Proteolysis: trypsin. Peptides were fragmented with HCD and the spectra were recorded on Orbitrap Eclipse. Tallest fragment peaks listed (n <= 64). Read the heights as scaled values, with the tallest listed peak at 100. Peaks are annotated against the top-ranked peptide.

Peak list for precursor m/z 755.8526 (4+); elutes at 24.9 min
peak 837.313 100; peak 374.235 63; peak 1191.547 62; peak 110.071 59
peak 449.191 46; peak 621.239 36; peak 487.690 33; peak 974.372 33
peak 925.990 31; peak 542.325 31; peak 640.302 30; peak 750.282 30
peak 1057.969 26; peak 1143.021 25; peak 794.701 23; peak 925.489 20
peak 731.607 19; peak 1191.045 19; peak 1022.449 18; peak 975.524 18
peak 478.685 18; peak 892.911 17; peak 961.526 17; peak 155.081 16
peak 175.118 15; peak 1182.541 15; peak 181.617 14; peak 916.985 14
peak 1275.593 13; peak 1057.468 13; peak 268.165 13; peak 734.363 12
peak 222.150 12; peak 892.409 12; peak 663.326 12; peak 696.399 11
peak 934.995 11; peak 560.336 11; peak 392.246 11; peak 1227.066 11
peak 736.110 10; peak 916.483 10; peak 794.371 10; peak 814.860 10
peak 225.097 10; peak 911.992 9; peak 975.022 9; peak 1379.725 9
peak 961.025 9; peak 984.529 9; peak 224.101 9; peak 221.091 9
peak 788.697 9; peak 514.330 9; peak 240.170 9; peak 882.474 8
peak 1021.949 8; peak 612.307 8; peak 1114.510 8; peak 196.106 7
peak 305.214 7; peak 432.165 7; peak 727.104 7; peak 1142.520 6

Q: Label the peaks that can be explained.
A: 175.118 y_1; 449.191 y_3; 225.097 y_3++; 621.239 y_5; 750.282 y_6; 837.313 y_7; 974.372 y_8; 487.690 y_8++; 892.409 y_16++; 1021.949 y_19++; 1057.468 y_20++; 1142.520 y_22++; 1191.045 y_23++; 640.302 b_3; 794.371 b_5; 432.165 y_3-NH3; 478.685 y_8-H2O++; 1182.541 y_23-NH3++; 542.325 b_3-H3PO4; 696.399 b_5-H3PO4; 925.489 b_17-H3PO4++; 975.022 b_18-H3PO4++; 612.307 a_3; 155.081 internal PG; 268.165 internal PGL; 110.071 imm. H; 305.214 intact tag; 892.911 y_16++ M+1; 925.990 b_17-H3PO4++ M+1; 975.524 b_18-H3PO4++ M+1; 1022.449 y_19++ M+1; 1057.969 y_20++ M+1

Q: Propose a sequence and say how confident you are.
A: [+304.2071]-S[+79.9663]PAPGLASGDRPPSVSSVHSEGDC[+57.0215]NR
Chance of being right: 0.99

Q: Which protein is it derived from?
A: Nuclear receptor corepressor 2 (NCOR2, Q9Y618), residues 2413 to 2438.

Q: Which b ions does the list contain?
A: b3 and b5.

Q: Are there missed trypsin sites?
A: The peptide contains none.

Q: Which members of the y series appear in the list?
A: y1, y3, y5, y6, y7, y8, y16, y19, y20, y22 and y23.